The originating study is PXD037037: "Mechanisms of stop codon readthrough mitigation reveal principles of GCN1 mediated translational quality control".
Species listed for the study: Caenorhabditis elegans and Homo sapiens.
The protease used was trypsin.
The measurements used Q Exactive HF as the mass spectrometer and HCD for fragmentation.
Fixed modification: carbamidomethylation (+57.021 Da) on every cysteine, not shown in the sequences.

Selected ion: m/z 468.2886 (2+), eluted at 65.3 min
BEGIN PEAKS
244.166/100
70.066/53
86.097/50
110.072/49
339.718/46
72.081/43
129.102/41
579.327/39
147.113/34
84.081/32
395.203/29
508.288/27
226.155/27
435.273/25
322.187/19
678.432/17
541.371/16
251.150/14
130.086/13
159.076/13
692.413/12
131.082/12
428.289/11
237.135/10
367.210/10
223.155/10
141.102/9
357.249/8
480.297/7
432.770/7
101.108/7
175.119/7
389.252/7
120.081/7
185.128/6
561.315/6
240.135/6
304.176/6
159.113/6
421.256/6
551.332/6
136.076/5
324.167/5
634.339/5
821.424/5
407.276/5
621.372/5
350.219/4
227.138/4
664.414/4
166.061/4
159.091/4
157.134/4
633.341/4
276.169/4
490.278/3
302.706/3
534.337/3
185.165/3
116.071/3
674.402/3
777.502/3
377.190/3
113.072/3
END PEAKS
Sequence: ASVHIALPK
Conf.: very strong, 99%
Lower-ranked matches: none found
Formula: C43H74N12O11 | Precursor mass error: +2.8 ppm | Bonds covered: 8 of 8
Interpreted peaks:
m/z 70.07: immonium P
m/z 72.08: immonium V
m/z 84.08: immonium K-NH3
m/z 86.10: immonium L/I
m/z 101.11: immonium K
m/z 110.07: immonium H
m/z 129.10: y1-H2O
m/z 130.09: y1-NH3
m/z 131.08: a2
m/z 147.11: y1
m/z 157.13: int. IA-CO
m/z 159.08: b2
m/z 185.13: int. IA
m/z 223.16: int. HI-CO
m/z 226.16: y2-H2O
m/z 227.14: y2-NH3
m/z 237.14: int. VH
m/z 240.14: b3-H2O
m/z 244.17: y2
m/z 251.15: int. HI
m/z 322.19: int. HIA
m/z 324.17: int. SVH
m/z 339.72: y6(2+)
m/z 350.22: int. VHI
m/z 357.25: y3
m/z 367.21: a4
m/z 377.19: b4-H2O
m/z 389.25: y7(2+)
m/z 395.20: b4
m/z 421.26: int. VHIA
m/z 428.29: y4
m/z 432.77: y8(2+)
m/z 435.27: int. HIAL
m/z 480.30: a5
m/z 490.28: b5-H2O
m/z 508.29: b5
m/z 541.37: y5
m/z 551.33: a6
m/z 561.32: b6-H2O
m/z 579.33: b6
m/z 664.41: a7
m/z 674.40: b7-H2O
m/z 678.43: y6
m/z 692.41: b7
m/z 777.50: y7